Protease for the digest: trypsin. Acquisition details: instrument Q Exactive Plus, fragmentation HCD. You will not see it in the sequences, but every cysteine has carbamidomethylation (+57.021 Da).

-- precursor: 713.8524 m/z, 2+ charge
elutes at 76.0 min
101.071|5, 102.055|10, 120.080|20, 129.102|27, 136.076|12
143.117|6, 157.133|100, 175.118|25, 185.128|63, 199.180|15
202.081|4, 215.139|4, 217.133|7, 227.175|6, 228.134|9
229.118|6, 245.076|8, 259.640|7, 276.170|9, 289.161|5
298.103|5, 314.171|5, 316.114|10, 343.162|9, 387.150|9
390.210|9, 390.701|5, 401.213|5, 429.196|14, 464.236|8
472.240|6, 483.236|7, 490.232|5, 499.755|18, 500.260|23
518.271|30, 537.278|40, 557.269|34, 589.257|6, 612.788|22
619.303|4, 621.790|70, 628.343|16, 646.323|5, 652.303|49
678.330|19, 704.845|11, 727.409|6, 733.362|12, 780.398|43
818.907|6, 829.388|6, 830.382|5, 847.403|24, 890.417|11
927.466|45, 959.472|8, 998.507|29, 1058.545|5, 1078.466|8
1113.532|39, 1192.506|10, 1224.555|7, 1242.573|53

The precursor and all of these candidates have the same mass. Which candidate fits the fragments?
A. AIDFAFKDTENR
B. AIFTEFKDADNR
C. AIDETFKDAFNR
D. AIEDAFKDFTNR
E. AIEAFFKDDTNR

Candidate D: AIEDAFKDFTNR. Matched fragment ions of the b and y series: 6 for A, 6 for B, 9 for C, 20 for D and 10 for E.

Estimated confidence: near certain
Ions assigned: 102.055 = immonium E | 120.080 = immonium F | 157.133 = a2 | 175.118 = y1 | 185.128 = b2 | 245.076 = int. ED | 276.170 = int. FK | 289.161 = y2 | 298.103 = int. EDA-H2O | 314.171 = b3 | 316.114 = int. EDA | 390.210 = y3 | 390.701 = y6(2+) | 429.196 = b4 | 464.236 = y7(2+) | 499.755 = y8(2+) | 537.278 = y4 | 557.269 = y9(2+) | 612.788 = y10-H2O(2+) | 621.790 = y10(2+) | 652.303 = y5 | 678.330 = y11(2+) | 704.845 = prec-H2O(2+) | 780.398 = y6 | 890.417 = b8 | 927.466 = y7 | 998.507 = y8 | 1113.532 = y9 | 1224.555 = y10-H2O | 1242.573 = y10